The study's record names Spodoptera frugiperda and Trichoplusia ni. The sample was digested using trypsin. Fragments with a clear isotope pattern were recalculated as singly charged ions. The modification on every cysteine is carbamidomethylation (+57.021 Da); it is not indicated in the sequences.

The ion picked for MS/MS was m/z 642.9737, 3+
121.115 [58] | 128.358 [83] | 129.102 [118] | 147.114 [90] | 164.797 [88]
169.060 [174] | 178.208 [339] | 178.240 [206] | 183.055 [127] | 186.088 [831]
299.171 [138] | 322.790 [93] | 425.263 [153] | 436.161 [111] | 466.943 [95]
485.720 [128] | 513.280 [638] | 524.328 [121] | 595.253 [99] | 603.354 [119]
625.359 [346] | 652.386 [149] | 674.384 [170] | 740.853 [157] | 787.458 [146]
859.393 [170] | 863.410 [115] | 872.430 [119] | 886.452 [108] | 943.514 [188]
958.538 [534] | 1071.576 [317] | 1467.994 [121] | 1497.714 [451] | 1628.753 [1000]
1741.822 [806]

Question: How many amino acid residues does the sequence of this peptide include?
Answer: It contains 15 residues.

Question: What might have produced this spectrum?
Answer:
* GQLMECHQYQQVLHR, very high

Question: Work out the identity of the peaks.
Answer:
y12: 1628.753
b2: 186.088
y13: 1741.822
y11: 1497.714
y8: 1071.576
y7: 943.514
b2-NH3: 169.060
y11-NH3++: 740.853
y3: 425.263
y5: 652.386
b3: 299.171
y4: 524.328